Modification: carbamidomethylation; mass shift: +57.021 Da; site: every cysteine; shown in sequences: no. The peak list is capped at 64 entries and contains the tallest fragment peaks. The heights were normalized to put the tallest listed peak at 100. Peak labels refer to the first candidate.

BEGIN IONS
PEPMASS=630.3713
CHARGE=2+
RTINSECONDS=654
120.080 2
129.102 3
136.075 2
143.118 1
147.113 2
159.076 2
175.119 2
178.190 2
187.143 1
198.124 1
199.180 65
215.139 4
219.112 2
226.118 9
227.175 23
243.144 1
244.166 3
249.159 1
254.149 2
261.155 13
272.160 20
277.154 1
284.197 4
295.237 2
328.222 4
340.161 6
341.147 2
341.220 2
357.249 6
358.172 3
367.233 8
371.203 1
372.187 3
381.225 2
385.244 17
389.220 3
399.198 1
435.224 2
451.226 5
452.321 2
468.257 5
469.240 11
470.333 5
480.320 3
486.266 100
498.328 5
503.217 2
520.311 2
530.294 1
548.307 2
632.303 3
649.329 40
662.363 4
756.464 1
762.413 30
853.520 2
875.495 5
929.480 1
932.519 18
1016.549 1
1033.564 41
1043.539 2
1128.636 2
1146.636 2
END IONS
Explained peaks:
129.10,y1-H2O
136.08,Imm-Y
147.11,y1
159.08,int TG
187.14,int IT-CO
198.12,int PQ-CO
199.18,a2
215.14,int IT
226.12,int PQ
227.18,b2
243.14,y2-H2O
249.16,int IY-CO
254.15,int ITG-H2O
261.16,y2
272.16,int ITG
277.15,int IY
284.20,int GII
328.22,b3
340.16,int PQN
357.25,a4
367.23,b4-H2O
371.20,y3-H2O
372.19,y3-NH3
385.24,b4
468.26,y4-H2O
469.24,y4-NH3
470.33,a5
480.32,b5-H2O
486.27,y4
498.33,b5
632.30,y5-NH3
649.33,y5
756.46,b7-H2O
762.41,y6
853.52,b8-H2O
875.50,y7
932.52,y8
1033.56,y9
1128.64,y10-H2O
Top hit: LITGIIYPQNK, probability 99%
Molecular formula: C59H98N14O16
Monoisotopic mass: 1258.7285 Da
Matched intensity: 90%
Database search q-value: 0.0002
Residues whose order the peaks leave open: P8-Q9

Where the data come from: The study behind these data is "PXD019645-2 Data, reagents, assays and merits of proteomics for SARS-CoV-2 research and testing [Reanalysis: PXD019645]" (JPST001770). Digestion protease: trypsin. Acquisition was done on Orbitrap Fusion Lumos.